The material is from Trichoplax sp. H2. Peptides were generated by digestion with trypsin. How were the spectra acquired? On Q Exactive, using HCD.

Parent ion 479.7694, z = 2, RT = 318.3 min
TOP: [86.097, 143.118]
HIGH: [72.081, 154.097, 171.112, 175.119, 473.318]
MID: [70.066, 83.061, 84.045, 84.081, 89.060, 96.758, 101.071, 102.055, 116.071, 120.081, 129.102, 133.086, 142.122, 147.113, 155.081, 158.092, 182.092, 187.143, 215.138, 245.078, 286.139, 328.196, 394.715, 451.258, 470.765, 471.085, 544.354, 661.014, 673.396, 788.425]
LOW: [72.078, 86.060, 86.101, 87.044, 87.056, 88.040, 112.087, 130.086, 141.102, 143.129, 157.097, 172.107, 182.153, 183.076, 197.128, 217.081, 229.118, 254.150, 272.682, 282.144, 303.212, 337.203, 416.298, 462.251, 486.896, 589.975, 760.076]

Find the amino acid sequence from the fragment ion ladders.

Converting the precursor at m/z 479.7694 (2+) to neutral mass gives 957.524 Da.

Start at 19.018 (water plus a proton) and follow the y series from the C-terminus:
y1 175.119: +156.101 = R
y2 303.212: +128.093 = K
y3 416.298: +113.086 = L/I
y4 473.318: +57.020 = G
y5 544.354: +71.036 = A
y6 673.396: +129.042 = E
y7 788.425: +115.029 = D
From the last y ion to the whole peptide (MH+): 170.11 = a gap (could be A + V, or G + L/I, in either order)

Beginning at a proton (1.007), read the b ions from the N-terminus:
b2 171.112: +170.105 = a gap (could be A + V, or G + L/I, in either order)
b3 286.139: +115.027 = D

Result: (170.105 Da)DEAGLKR, incomplete where a mass is shown. Leu and Ile weigh the same, so both are written L.

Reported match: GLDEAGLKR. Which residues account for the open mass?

GL weighs 170.106, for the gap of 170.105.
Peptide mass: 957.524 Da (calculated).

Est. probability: 99%
Fragment assignments: Imm-E-H2O at 84.045 | Imm-K-NH3 at 84.081 | Imm-L/I at 86.097 | Imm-D at 88.040 | Imm-E at 102.055 | Imm-R-NH3 at 112.087 | a2 at 143.118 | y1-NH3 at 158.092 | b2 at 171.112 | y1 at 175.119 | int(DE-CO) at 217.081 | int(LD) at 229.118 | int(DE) at 245.078 | y5^2+ at 272.682 | b3 at 286.139 | y2 at 303.212 | y6-H2O^2+ at 328.196 | y6^2+ at 337.203 | y7^2+ at 394.715 | y3 at 416.298 | y8^2+ at 451.258 | p-H2O^2+ at 470.765 | y4 at 473.318 | y5 at 544.354 | y6 at 673.396 | y7 at 788.425